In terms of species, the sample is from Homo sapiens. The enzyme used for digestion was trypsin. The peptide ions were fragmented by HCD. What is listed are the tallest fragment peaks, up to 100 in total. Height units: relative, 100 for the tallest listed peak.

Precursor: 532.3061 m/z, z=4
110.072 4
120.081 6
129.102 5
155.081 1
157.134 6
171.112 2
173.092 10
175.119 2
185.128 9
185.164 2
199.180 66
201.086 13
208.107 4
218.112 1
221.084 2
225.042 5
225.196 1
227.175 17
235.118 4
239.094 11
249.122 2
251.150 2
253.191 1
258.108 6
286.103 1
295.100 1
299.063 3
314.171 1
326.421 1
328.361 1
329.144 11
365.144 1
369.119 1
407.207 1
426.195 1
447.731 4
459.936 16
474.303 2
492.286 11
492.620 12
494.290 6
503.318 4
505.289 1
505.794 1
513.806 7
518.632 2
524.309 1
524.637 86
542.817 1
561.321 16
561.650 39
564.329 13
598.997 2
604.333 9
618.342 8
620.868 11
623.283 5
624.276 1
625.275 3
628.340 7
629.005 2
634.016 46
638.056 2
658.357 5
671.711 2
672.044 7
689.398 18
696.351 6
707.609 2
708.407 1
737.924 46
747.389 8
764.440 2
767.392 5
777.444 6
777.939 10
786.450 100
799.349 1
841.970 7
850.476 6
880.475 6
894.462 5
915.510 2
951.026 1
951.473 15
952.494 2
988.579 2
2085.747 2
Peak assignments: y1 at 175.119 | y4 at 474.303 | y9^2 at 513.806 | y10^2 at 564.329 | y11^2 at 620.868 | y12^2 at 689.398 | y12^3 at 459.936 | y13^2 at 737.924 | y13^3 at 492.286 | y14^2 at 786.450 | y14^3 at 524.637 | y15^2 at 850.476 | y17^3 at 634.016 | y18^3 at 671.711 | b2 at 227.175 | y9-NH3^2 at 505.289 | y14-H2O^2 at 777.444 | y14-NH3^2 at 777.939 | y15-NH3^2 at 841.970 | a2 at 199.180 | internal PG at 155.081 | internal IA-CO at 157.134 | internal GI at 171.112 | internal AE-CO at 173.092 | internal IA at 185.128 | internal AE at 201.086 | internal PH at 235.118 | internal HL at 251.150 | internal EQ at 258.108 | internal IAE at 314.171 | internal AEQ at 329.144 | internal AEQP at 426.195 | H immonium at 110.072 | y13^3 M+1 at 492.620 | y9-NH3^2 M+1 at 505.794
Best hit: LIAEQPPHLTPGIRELVSR
Probability correct: 99%
Precursor error: -2.6 ppm | Intensity explained: 70% | Backbone bonds with an ion: 11 of 18 | Taxon: Homo sapiens | Observed mass: 2125.195 Da